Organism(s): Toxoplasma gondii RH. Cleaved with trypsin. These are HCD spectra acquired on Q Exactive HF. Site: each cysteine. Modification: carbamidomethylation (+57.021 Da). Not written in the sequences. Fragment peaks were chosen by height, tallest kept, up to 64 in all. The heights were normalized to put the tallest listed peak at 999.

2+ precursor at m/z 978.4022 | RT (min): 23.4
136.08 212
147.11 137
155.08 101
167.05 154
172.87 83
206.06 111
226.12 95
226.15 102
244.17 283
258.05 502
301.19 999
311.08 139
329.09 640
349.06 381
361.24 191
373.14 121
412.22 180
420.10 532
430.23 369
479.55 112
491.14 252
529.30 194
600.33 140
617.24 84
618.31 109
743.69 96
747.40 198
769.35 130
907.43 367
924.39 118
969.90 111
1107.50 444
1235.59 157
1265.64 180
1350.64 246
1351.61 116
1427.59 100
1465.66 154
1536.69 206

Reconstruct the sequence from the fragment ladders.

Precursor (2+) at m/z 978.4022: neutral mass 1954.790 Da.

y series read C-terminus first; origin at water plus a proton (19.018):
y1 147.11: +128.09 = K
y2 244.17: +97.06 = P
y3 301.19: +57.02 = G
y4 430.23: +129.04 = E
y5 529.30: +99.07 = V
y6 600.33: +71.03 = A
y7 747.40: +147.07 = F
y8 907.43: +160.03 = C(+57.02)
y10 1107.50: +200.07 = a gap that fits A + E (order open)
y11 1235.59: +128.09 = K
y13 1465.66: +230.07 = maybe D + D
y14 1536.69: +71.03 = A
From: last y ion; to: whole peptide (MH+); difference: 419.11 = a gap, left open

We read the b series from the N-terminus, starting from a proton (1.007):
b? 349.06: +348.05 = a gap, left open
b? 420.10: +71.04 = A
b? 491.14: +71.04 = A

So far the sequence reads (348.05 Da)AA(230.07 Da)K(200.07 Da)CFAVEGPK, with masses in place of the unread parts.

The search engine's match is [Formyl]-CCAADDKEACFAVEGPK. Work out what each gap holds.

[Formyl]-C[Carbamidomethyl]C[Carbamidomethyl] weighs 348.056, for the gap of 348.05.
DD weighs 230.054, for the gap of 230.07.
EA weighs 200.080, for the gap of 200.07.
Calculated mass 1954.786 Da; observed 1954.790 Da.

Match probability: 0.90
Fragment annotation: 147.11 [y1] | 155.08 [int(GP)] | 226.15 [y2-H2O] | 244.17 [y2] | 301.19 [y3] | 349.06 [b2] | 373.14 [int(AADD)] | 412.22 [y4-H2O] | 420.10 [b3] | 430.23 [y4] | 491.14 [b4] | 529.30 [y5] | 600.33 [y6] | 618.31 [y11++] | 747.40 [y7] | 907.43 [y8] | 969.90 [precursor-NH3++] | 1107.50 [y10] | 1235.59 [y11] | 1350.64 [y12] | 1465.66 [y13] | 1536.69 [y14]